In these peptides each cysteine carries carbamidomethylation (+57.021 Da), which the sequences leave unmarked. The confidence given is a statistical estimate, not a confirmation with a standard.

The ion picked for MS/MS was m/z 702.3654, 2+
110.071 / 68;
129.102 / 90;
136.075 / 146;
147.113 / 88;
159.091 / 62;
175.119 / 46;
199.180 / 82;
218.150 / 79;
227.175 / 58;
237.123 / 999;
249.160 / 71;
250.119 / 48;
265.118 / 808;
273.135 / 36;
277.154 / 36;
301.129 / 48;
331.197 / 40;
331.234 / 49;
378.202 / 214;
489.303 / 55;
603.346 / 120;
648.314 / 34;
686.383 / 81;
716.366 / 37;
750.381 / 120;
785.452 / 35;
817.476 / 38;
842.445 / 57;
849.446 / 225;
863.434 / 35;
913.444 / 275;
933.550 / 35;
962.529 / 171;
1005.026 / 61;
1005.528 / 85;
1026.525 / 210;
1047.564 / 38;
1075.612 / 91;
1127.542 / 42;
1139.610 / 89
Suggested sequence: TYILYM[+15.9949]NGTLAK
Confidence: 99%
Mods: oxidation on M6 | Monoisotopic mass: 1402.7166 Da | Precursor mass error: -0.3 ppm | Share of listed intensity explained: 83% | Bonds covered: 9 of 11 | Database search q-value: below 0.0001
Fragment ions:
110.071 / 68 <?>;
129.102 / 90 <y1-H2O>;
136.075 / 146 <immonium Y>;
147.113 / 88 <y1>;
159.091 / 62 <?>;
175.119 / 46 <?>;
199.180 / 82 <internal-IL-CO>;
218.150 / 79 <y2>;
227.175 / 58 <internal-IL>;
237.123 / 999 <a2>;
249.160 / 71 <internal-YI-CO>;
250.119 / 48 <?>;
265.118 / 808 <b2>;
273.135 / 36 <?>;
277.154 / 36 <internal-YI>;
301.129 / 48 <?>;
331.197 / 40 <?>;
331.234 / 49 <y3>;
378.202 / 214 <b3>;
489.303 / 55 <y5>;
603.346 / 120 <y6>;
648.314 / 34 <?>;
686.383 / 81 <y7-CH4SO>;
716.366 / 37 <?>;
750.381 / 120 <y7>;
785.452 / 35 <?>;
817.476 / 38 <?>;
842.445 / 57 <?>;
849.446 / 225 <y8-CH4SO>;
863.434 / 35 <?>;
913.444 / 275 <y8>;
933.550 / 35 <?>;
962.529 / 171 <y9-CH4SO>;
1005.026 / 61 <?>;
1005.528 / 85 <?>;
1026.525 / 210 <y9>;
1047.564 / 38 <?>;
1075.612 / 91 <y10-CH4SO>;
1127.542 / 42 <?>;
1139.610 / 89 <y10>

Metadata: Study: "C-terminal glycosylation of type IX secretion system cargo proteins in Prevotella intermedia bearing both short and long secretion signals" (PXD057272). The sample originates from Prevotella intermedia ATCC 25611 = DSM 20706. The study characterises C-terminal glycosylation and signal cleavage of type IX secretion system cargo proteins in Prevotella intermedia, which carry short or long C-terminal signal domains. Membrane and outer membrane vesicle fractions were partially deglycosylated, separated by SDS-PAGE into gel segments and analysed by LC-MS/MS; culture fluid proteins below 10 kDa were analysed to locate cleavage sites. Conditions of this sample: strain: ATCC 25611; medium: brain-heart infusion and tryptic soy broth with hemin, vitamin K and cysteine; time: 24 h growth. enzyme=trypsin. Data acquired on Orbitrap Fusion Lumos.